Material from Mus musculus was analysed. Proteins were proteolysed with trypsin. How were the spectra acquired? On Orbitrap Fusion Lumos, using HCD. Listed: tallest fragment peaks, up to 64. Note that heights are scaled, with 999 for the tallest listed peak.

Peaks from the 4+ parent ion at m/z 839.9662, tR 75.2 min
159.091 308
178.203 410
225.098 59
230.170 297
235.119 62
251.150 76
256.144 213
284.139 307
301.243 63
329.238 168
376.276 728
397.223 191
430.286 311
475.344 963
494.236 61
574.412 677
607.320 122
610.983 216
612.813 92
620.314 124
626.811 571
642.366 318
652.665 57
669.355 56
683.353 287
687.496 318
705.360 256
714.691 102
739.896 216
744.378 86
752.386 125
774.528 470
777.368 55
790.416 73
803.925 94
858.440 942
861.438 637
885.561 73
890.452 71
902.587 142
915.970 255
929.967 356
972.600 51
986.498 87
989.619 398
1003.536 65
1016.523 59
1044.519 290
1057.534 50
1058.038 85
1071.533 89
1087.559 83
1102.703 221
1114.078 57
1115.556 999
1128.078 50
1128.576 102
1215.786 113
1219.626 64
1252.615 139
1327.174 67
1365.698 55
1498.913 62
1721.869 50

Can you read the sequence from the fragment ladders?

The neutral mass calculated from the precursor m/z 839.9662 and charge 4+ is 3355.836 Da.

From the C-terminus, the y series, with water plus one proton (19.018) as its origin:
y1 376.276: +357.258 = K(+229.16)
y2 475.344: +99.068 = V
y3 574.412: +99.068 = V
y4 687.496: +113.084 = L/I
y5 774.528: +87.032 = S
y6 902.587: +128.059 = Q
y7 989.619: +87.032 = S
y8 1102.703: +113.084 = L/I
y9 1215.786: +113.083 = L/I
y11 1498.913: +283.127 = maybe P + W; order not shown
From the last y ion up to MH+: 1857.93 = a stretch that the mass alone does not identify

For the b series, read from the N-terminus and start from a proton (1.007):
b1 329.238: +328.231 = V with the terminal +229.16
b2 430.286: +101.048 = T
b4 642.366: +212.080 = maybe D + P; order not shown
b6 858.440: +216.074 = maybe D + T, or E + S; order not shown
b7 1044.519: +186.079 = W
b8 1115.556: +71.037 = A
b9 1252.615: +137.059 = H
b10 1365.698: +113.083 = L/I
b 1721.869: +356.171 = a stretch that the mass alone does not identify

Given the precursor mass, the b ion at 1721.869 and the y ion at 1498.913 break bonds that are 137.07 apart: H

These steps get as far as [TMT6plex]-VT<gap 212.080><gap 216.074>WAHL<gap 356.171>H<gap 283.127>LLSQSLVVK[TMT6plex], leaving the gaps open. L = Leu or Ile.

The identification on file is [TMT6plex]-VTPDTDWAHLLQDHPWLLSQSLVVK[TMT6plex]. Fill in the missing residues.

PD accounts for the 212.080 gap (calc. 212.080).
TD accounts for the 216.074 gap (calc. 216.075).
LQD accounts for the 356.171 gap (calc. 356.170).
PW accounts for the 283.127 gap (calc. 283.132).
Total: 3355.833 Da calculated, 3355.836 Da from the precursor.

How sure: 99%
Peak labels:
m/z 159.091: imm(W)
m/z 230.170: cleaved tag
m/z 235.119: int HP
m/z 251.150: int HL
m/z 256.144: int PW-CO
m/z 284.139: int PW
m/z 301.243: a1
m/z 329.238: b1
m/z 376.276: y1
m/z 397.223: int PWL
m/z 430.286: b2
m/z 475.344: y2
m/z 494.236: int LQDH
m/z 574.412: y3
m/z 620.314: b14^3
m/z 626.811: b9^2
m/z 642.366: b4
m/z 652.665: b15^3
m/z 683.353: b10^2
m/z 687.496: y4
m/z 714.691: b16^3
m/z 739.896: b11^2
m/z 752.386: b17^3
m/z 774.528: y5
m/z 803.925: b12^2
m/z 858.440: b6
m/z 861.438: b13^2
m/z 885.561: y6-NH3
m/z 902.587: y6
m/z 929.967: b14^2
m/z 972.600: y7-NH3
m/z 989.619: y7
m/z 1016.523: a7
m/z 1044.519: b7
m/z 1071.533: b16^2
m/z 1087.559: a8
m/z 1102.703: y8
m/z 1115.556: b8
m/z 1128.078: b17^2
m/z 1128.576: b17^2 13C
m/z 1215.786: y9
m/z 1219.626: b19-NH3^2
m/z 1252.615: b9
m/z 1327.174: b21-NH3^2
m/z 1365.698: b10
m/z 1498.913: y11
m/z 1721.869: b13